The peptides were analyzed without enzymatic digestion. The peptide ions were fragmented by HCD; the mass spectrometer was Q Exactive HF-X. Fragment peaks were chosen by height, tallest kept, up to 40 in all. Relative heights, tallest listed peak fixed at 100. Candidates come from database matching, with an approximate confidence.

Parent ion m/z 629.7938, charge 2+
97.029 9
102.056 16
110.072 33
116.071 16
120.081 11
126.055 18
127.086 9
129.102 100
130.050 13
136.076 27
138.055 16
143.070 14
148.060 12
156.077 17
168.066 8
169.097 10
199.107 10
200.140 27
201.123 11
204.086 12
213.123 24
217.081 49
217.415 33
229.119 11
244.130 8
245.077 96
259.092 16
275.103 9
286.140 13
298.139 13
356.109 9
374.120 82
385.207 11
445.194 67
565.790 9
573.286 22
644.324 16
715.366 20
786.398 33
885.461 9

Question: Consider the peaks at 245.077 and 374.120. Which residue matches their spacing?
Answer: The gap equals 129.043 and corresponds to glutamate (E), which has a residue mass of 129.043.

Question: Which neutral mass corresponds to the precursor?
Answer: The calculation (m/z − 1.00728) × 2 returns 1257.573 Da.

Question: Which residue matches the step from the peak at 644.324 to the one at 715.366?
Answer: The spacing of 71.042 matches alanine (A), whose residue mass is 71.037.

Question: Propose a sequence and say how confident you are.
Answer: DEEVAAAKPAEE
Confidence: almost certain

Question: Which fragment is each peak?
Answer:
148.060,y1
445.194,y4
573.286,y5
644.324,y6
715.366,y7
786.398,y8
885.461,y9
245.077,b2
374.120,b3
130.050,y1-H2O
259.092,y2-H2O
356.109,b3-H2O
217.081,a2
169.097,int. PA
200.140,int. AK
201.123,int. EV-CO
229.119,int. EV
298.139,int. PAE
102.056,E immonium

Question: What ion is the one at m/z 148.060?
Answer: The peak at m/z 148.060 is the ion y1, which here means the last residue (E), charge 1+.